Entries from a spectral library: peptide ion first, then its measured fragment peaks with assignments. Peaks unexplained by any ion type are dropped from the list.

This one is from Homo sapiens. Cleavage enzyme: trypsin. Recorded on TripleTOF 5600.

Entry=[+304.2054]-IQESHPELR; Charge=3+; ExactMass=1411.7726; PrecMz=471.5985
m/z,I,Ion
110.072,100,imm H
158.092,15,y1-NH3
175.120,39,y1
199.108,17,internal PE-CO
227.105,24,internal PE
271.177,9,y2-NH3
288.203,61,y2
305.210,48,intact tag
390.305,9,a1
418.296,52,b1
497.274,12,y4-NH3
514.297,87,y4
546.352,23,b2
651.359,9,y5
675.395,15,b3
738.396,11,y6
744.417,15,b4-H2O
762.422,10,b4
//
Probability: 0.99

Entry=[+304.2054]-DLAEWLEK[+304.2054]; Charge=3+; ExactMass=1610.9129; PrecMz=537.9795
m/z,I,Ion
159.093,73,imm W
305.214,18,intact tag
420.239,57,b1
451.318,100,y1
533.323,25,b2
562.351,23,y2-H2O
580.355,57,y2
604.357,26,b3
693.446,14,y3
733.408,74,b4
919.480,23,b5
//
Probability: 0.99

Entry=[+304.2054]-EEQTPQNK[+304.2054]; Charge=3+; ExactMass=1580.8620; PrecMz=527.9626
m/z,I,Ion
395.736,64,y4(2+)
406.253,24,a1
434.254,87,b1
451.321,100,y1
563.296,78,b2
565.362,81,y2
691.351,94,b3
774.390,46,b4-H2O
790.478,51,y4
792.396,57,b4
//
Probability: 0.99

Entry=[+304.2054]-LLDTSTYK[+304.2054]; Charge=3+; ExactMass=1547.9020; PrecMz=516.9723
m/z,I,Ion
136.076,50,imm Y
305.212,34,intact tag
390.307,10,a1
418.293,72,b1
451.313,100,y1
531.374,17,b2
614.378,27,y2
646.404,36,b3
715.435,13,y3
//
Probability: 0.99

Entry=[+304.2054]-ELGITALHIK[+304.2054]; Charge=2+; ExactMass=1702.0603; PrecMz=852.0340
m/z,I,Ion
272.157,4,internal GIT
434.248,21,b1
451.322,6,y1
547.330,10,b2
564.407,13,y2
604.357,9,b3
701.459,6,y3
717.457,8,b4
843.527,4,precursor-NH3(2+)
889.545,6,b6
1002.595,4,b7
1139.707,8,y8-NH3
1269.811,4,y9
1703.062,100,precursor
//
Probability: 0.99